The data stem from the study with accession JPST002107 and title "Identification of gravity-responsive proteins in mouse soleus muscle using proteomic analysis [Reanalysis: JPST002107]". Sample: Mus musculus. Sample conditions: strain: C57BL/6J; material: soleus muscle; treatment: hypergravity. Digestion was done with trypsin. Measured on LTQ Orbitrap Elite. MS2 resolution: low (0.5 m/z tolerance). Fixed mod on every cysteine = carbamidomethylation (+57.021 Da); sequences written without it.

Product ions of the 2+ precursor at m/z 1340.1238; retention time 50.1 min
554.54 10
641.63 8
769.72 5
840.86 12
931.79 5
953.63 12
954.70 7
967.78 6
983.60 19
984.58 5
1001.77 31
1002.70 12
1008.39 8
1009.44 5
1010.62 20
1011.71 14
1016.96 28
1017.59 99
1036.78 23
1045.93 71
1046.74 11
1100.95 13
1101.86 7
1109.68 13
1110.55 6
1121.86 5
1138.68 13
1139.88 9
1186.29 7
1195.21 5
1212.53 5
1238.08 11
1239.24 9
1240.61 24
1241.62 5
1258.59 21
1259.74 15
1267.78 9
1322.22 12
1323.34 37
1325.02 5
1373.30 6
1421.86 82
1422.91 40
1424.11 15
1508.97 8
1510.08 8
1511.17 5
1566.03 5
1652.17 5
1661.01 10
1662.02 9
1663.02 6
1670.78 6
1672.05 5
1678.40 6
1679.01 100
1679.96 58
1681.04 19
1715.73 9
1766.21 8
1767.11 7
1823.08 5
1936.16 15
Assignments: 554.54 y_6 | 641.63 y_7 | 769.72 y_9 | 953.63 y_11 | 954.70 y_11 13C | 983.60 b_11-H2O | 1001.77 b_11 | 1002.70 b_11 13C | 1008.39 y_23-H2O++ | 1010.62 y_12 | 1011.71 y_12 13C | 1036.78 y_24-H2O++ | 1045.93 y_24++ | 1100.95 y_25-H2O++ | 1109.68 y_25++ | 1121.86 y_13-NH3 | 1138.68 y_13 | 1139.88 y_13 13C | 1238.08 y_28++ | 1240.61 b_14-H2O | 1258.59 b_14 | 1259.74 b_14 13C | 1267.78 y_14 | 1325.02 y_15 | 1421.86 y_16 | 1422.91 y_16 13C | 1508.97 y_17 | 1510.08 y_17 13C | 1566.03 y_18 | 1661.01 y_19-H2O | 1662.02 y_19-H2O 13C | 1679.01 y_19 | 1679.96 y_19 13C | 1766.21 y_20 | 1767.11 y_20 13C | 1823.08 y_21 | 1936.16 y_22
Top hit: GFSGLQGPP[Oxidation]GSP[Oxidation]GSPGEQGPSGASGPAGPR, 0.70
Observed mass: 2678.233 Da